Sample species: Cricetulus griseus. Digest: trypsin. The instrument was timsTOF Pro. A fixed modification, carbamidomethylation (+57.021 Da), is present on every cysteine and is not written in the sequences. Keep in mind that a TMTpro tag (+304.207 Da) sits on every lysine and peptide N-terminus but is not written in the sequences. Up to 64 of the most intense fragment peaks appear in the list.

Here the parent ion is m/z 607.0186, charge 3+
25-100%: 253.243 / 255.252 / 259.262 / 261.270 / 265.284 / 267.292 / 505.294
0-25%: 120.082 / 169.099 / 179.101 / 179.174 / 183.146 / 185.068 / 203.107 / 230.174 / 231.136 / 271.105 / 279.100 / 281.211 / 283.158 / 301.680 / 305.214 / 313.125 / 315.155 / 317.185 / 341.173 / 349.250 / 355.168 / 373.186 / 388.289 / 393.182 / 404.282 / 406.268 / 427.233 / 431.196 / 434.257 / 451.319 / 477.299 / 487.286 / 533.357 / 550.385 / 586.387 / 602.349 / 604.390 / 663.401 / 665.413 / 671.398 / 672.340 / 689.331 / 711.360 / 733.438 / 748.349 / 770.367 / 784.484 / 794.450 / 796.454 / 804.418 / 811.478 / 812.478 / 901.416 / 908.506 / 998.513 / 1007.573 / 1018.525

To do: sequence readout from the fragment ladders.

The precursor m/z of 607.0186 at charge 3+ translates to a neutral mass of 1818.034 Da.

y series, C-terminal residue first, counted from water plus a proton (19.018):
y1 451.319: +432.301 = K(+304.21)
y2 550.385: +99.066 = V
y3 665.413: +115.028 = D
y4 794.450: +129.037 = E
y5 908.506: +114.056 = N
y6 1007.573: +99.067 = V
Taking the last y ion from MH+ leaves 811.47 = a gap that this step does not resolve

Start at 1.007 (a proton) and follow the b series from the N-terminus:
b1 434.257: +433.250 = E with the terminal +304.21
b2 505.294: +71.037 = A
b3 602.349: +97.055 = P
b5 812.478: +210.129 = a gap that fits L/I + P (order open)

Combined: EAP[210.129]VNEDVK. These steps give only the mass of each gap.

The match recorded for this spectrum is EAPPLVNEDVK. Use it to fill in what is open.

210.129 = PL (calculated 210.137)
The whole peptide comes to 1818.038 Da, against 1818.034 measured.

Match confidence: high
Annotation:
505.294	b2
451.319	y1
812.478	b5
434.257	b1
784.484	a5
665.413	y3
602.349	b3
550.385	y2
908.506	y5
477.299	a2
305.214	whole tag
1007.573	y6
406.268	a1
487.286	b2-H2O
794.450	y4
533.357	y2-NH3